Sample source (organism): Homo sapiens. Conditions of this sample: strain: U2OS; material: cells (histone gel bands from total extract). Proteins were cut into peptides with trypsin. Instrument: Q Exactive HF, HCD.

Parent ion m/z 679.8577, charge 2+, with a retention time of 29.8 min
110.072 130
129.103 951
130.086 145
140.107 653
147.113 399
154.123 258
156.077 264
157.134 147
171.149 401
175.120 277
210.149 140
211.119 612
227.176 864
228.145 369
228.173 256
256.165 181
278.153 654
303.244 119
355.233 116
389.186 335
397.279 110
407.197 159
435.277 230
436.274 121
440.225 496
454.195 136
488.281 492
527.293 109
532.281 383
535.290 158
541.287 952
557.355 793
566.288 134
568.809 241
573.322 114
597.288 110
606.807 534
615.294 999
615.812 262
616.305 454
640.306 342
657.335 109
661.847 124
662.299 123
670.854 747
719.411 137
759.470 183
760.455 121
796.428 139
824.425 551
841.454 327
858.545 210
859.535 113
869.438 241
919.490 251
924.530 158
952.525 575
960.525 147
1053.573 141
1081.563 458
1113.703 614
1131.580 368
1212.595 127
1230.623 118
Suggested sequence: ARPDAEK(prop)KEMK
P(correct): 90%
Modified residues: propionylation on K7
Chemical formula: C57H99N17O19S
Intensity explained: 50%
Bonds covered: 7 of 10
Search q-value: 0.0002
From protein: Actin-related protein 2/3 complex subunit 2 (ARPC2, O15144)
Location: 280-290
Taxon: Homo sapiens
Neutral mass: 1357.701 Da
Order taken from the database: A1-R2, P3-D4, A5-E6
Annotated peaks: y(1)-H2O (129.103), y(1)-NH3 (130.086), y(1) (147.113), b(2)-NH3 (211.119), b(2) (228.145), y(2) (278.153), y(3)-H2O (389.186), y(3) (407.197), b(4) (440.225), b(9)-H2O++ (532.281), y(4) (535.290), b(9)++ (541.287), y(9)++ (566.288), int(PDAEK(prop)) (597.288), b(10)++ (606.807), b(6) (640.306), precursor-H2O++ (670.854), y(5) (719.411), a(7) (796.428), b(7) (824.425), y(7) (919.490), a(8) (924.530), b(8) (952.525), a(9) (1053.573), b(9) (1081.563), y(9) (1131.580), b(10) (1212.595)